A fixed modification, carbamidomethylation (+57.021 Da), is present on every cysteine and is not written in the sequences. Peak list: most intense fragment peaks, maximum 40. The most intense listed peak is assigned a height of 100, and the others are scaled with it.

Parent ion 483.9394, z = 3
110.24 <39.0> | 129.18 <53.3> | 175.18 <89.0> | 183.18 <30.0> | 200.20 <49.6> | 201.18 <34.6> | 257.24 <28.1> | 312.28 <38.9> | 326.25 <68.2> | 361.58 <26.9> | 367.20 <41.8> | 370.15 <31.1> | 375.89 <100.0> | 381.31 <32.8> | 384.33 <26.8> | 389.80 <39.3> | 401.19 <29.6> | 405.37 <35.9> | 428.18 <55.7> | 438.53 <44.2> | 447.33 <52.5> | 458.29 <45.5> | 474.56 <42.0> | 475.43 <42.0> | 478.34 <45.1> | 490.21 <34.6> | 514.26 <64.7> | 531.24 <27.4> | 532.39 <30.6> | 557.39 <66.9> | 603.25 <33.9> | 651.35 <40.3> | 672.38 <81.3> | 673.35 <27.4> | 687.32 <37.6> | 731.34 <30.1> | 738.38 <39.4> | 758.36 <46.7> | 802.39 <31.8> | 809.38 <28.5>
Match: RKNNQHDVAIVR (99%)
Modified residues: none | Chemical formula: C60H104N24O18 | Theoretical neutral mass: 1448.7960 Da | Precursor mass error: +0.2 ppm | Explained intensity: 37% | Cleavages seen: 7 of 11 | From protein: 2-oxoglutarate dehydrogenase E1 component (sucA, P0AFG5) | Location: 833-844 | Neutral mass: 1448.796 Da
Fragment assignments: 175.18 is y1; 458.29 is y4; 557.39 is y5; 672.38 is y6; 809.38 is y7; 405.37 is y7++; 200.20 is b3++; 389.80 is b6++; 447.33 is b7++; 532.39 is b9++; 129.18 is a1; 110.24 is imm. H; 673.35 is y6 isotope

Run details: Derived from Escherichia coli. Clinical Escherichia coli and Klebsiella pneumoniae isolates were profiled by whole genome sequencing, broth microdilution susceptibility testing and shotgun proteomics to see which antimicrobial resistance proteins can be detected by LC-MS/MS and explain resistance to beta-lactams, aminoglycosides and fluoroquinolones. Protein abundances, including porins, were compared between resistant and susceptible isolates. Sample conditions: material: cell pellet; medium: Mueller-Hinton II broth; time: overnight culture. Digestion of the proteins employed trypsin. The instrument was Orbitrap Fusion Lumos, and the fragmentation method was HCD. The fragment scans are low resolution (about ±0.5 m/z).